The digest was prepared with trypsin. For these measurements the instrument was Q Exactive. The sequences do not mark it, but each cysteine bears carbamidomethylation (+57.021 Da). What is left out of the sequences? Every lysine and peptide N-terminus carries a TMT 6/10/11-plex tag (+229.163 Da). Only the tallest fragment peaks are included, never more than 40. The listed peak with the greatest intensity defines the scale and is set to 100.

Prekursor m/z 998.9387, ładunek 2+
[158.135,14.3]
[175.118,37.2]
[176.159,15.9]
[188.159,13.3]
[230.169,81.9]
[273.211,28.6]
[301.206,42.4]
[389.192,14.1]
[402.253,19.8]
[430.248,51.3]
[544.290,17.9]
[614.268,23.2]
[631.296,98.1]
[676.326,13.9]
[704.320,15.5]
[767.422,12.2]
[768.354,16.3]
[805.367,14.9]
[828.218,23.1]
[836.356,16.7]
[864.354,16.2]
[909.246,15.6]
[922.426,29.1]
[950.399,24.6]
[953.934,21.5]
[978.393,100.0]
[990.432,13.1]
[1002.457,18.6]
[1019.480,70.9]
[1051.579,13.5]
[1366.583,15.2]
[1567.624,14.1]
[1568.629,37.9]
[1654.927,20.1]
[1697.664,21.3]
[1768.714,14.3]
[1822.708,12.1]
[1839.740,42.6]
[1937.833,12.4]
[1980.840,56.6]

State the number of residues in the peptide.
The peptide is 16 residues long.

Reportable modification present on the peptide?
No modification to report.

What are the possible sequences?
AEGGCCNPPGHPQACR (secure)

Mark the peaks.
- 175.118: y1
- 631.296: y5
- 768.354: y6
- 922.426: y8
- 1019.480: y9
- 1567.624: y14
- 301.206: b1
- 430.248: b2
- 544.290: b4
- 704.320: b5
- 864.354: b6
- 978.393: b7
- 1366.583: b11
- 614.268: y5-NH3
- 1002.457: y9-NH3
- 273.211: a1
- 402.253: a2
- 676.326: a5
- 836.356: a6
- 950.399: a7
- 990.432: precursor-NH3 2+
- 389.192: PPGH internal
- 230.169: whole tag

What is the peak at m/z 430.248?
m/z 430.248 is identified as b2, representing the first 2 residues (AE), charge 1+.